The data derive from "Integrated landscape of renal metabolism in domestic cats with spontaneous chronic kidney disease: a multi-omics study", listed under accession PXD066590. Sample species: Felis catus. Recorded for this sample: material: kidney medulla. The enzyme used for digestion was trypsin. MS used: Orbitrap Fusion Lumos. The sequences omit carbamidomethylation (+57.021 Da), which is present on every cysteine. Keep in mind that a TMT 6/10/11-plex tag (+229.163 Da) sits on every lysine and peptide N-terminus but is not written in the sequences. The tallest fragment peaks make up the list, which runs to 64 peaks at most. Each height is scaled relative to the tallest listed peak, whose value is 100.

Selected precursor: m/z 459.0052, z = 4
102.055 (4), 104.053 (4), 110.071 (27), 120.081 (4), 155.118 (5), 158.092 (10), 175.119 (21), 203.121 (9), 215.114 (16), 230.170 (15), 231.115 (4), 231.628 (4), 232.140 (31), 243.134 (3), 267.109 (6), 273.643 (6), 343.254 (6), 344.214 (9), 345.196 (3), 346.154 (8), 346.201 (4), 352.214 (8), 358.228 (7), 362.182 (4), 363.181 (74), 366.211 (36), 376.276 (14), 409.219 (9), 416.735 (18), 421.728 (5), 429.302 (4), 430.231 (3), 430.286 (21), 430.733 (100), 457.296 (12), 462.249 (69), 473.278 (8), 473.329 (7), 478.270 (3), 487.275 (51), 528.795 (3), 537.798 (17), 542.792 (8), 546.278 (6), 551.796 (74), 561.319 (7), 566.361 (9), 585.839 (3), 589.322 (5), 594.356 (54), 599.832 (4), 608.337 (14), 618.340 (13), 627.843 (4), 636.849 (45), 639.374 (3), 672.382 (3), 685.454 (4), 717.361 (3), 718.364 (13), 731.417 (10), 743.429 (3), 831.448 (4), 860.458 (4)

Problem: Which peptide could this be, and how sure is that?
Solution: NLHHELELGVVMGR
How sure: 99%

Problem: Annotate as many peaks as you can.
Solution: 430.733 [b5++], 363.181 [y3], 551.796 [b7++], 462.249 [y4], 594.356 [b3], 487.275 [b6++], 636.849 [b9++], 366.211 [b4++], 232.140 [y2], 110.071 [immonium H], 175.119 [y1], 215.114 [y2-NH3], 230.170 [tag ion], 608.337 [b8++], 618.340 [y6], 457.296 [b2], 158.092 [y1-NH3], 731.417 [b4], 203.121 [internal VM-CO], 344.214 [b1], 566.361 [a3], 542.792 [b7-H2O++], 346.154 [y3-NH3], 561.319 [y5], 267.109 [internal HE], 421.728 [b5-H2O++], 429.302 [a2], 231.115 [internal VM], 860.458 [b5], 102.055 [immonium E], 104.053 [immonium M], 627.843 [b9-H2O++], 231.628 [y4++], 478.270 [b6-H2O++], 243.134 [internal EL]

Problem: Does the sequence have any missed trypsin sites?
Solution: Count: 0.

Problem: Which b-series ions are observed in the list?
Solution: b1, b2, b3, b4, b5, b6, b7, b8 and b9.

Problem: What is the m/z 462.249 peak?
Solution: Ion: y4. m/z: 462.249. Corresponds to the last 4 residues (VMGR), charge 1+.

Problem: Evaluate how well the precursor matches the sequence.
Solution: Error -0.7 ppm vs. calculated m/z 459.0055.